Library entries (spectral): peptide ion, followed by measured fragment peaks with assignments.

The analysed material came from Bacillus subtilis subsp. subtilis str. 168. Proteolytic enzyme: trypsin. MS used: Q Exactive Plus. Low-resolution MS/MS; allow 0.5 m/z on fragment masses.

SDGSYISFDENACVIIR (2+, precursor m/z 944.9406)
peak 288.32 / 5 [y2]
peak 401.38 / 16 [y3]
peak 402.33 / 4 [y3 iso1]
peak 474.30 / 4
peak 492.11 / 8 [b5-H2O]
peak 500.61 / 7 [y4]
peak 587.15 / 5
peak 595.34 / 4 [a6]
peak 603.49 / 12 [y5]
peak 605.27 / 17 [b6-H2O]
peak 623.31 / 8 [b6]
peak 674.37 / 12 [y6]
peak 692.26 / 5 [b7-H2O]
peak 708.09 / 6
peak 710.33 / 4 [b7]
peak 788.55 / 12 [y7]
peak 839.42 / 4 [b8-H2O]
peak 857.37 / 6 [b8]
peak 900.62 / 5 [y8-NH3]
peak 917.56 / 9 [y8]
peak 918.55 / 5 [y8 iso1]
peak 977.66 / 4
peak 1032.53 / 33 [y9]
peak 1033.60 / 11 [y9 iso1]
peak 1179.65 / 34 [y10]
peak 1180.69 / 12 [y10 iso1]
peak 1248.73 / 4 [y11-H2O]
peak 1266.70 / 100 [y11]
peak 1267.70 / 46 [y11 iso1]
peak 1286.38 / 6 [b12]
peak 1379.72 / 26 [y12]
peak 1380.86 / 13 [y12 iso1]
peak 1470.56 / 7 [b14-H2O]
peak 1471.67 / 6
peak 1488.48 / 8 [b14]
peak 1489.49 / 5 [b14 iso1]
peak 1583.76 / 4 [b15-H2O]
peak 1601.56 / 7 [b15]
peak 1602.69 / 5 [b15 iso1]
peak 1714.85 / 4 [b16]
Posterior probability: 99%